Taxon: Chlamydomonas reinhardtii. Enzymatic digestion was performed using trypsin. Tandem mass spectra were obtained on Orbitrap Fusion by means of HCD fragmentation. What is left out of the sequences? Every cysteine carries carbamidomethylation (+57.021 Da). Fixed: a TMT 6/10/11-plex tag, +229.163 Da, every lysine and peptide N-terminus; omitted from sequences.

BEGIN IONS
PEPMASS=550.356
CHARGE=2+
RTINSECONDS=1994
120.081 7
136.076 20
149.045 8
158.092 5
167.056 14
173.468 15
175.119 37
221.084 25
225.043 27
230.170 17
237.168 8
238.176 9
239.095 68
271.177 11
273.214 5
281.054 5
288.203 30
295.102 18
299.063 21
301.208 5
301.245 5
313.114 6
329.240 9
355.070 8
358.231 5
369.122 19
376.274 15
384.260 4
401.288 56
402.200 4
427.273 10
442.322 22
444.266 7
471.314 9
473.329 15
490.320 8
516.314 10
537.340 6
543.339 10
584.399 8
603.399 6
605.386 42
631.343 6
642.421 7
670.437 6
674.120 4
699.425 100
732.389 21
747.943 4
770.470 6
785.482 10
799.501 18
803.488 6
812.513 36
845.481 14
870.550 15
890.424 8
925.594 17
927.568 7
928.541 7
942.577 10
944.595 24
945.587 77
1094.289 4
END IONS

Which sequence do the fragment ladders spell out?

Neutral precursor mass: 1098.697 Da, from m/z 550.356 at charge 2+.

y series from the C-terminal end, starting value H2O + H+ (19.018):
y1 175.119: +156.101 = R
y2 288.203: +113.084 = L/I
y3 401.288: +113.085 = L/I
y4 516.314: +115.026 = D
y? 799.501: +283.187 = a stretch that the mass alone does not identify
Step from the final y ion to the whole peptide (MH+): 300.20 = A with the terminal +229.16

b series read N-terminus first; origin at a proton (1.007):
b1 301.208: +300.201 = A with the terminal +229.16
b2 358.231: +57.023 = G
b3 471.314: +113.083 = L/I
b4 584.399: +113.085 = L/I
b5 699.425: +115.026 = D
b6 812.513: +113.088 = L/I
b7 925.594: +113.081 = L/I
Mass difference, last b ion to MH+ minus H2O: 156.10 = R

The matched peptide is AGLLDLLR, calculated mass 1098.696 Da. The ladders do not distinguish L from I.

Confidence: very strong
Interpreted peaks: 175.119 is y1 +R, 288.203 is y2 +L, 401.288 is y3 +L, 516.314 is y4 +D, 799.501 is y7 +GLL, 301.208 is b1 +A, 358.231 is b2 +G, 471.314 is b3 +L, 584.399 is b4 +L, 699.425 is b5 +D, 812.513 is b6 +L, 925.594 is b7 +L, 158.092 is y1-17, 271.177 is y2-17, 384.260 is y3-17, 273.214 is a1, 230.170 is intact tag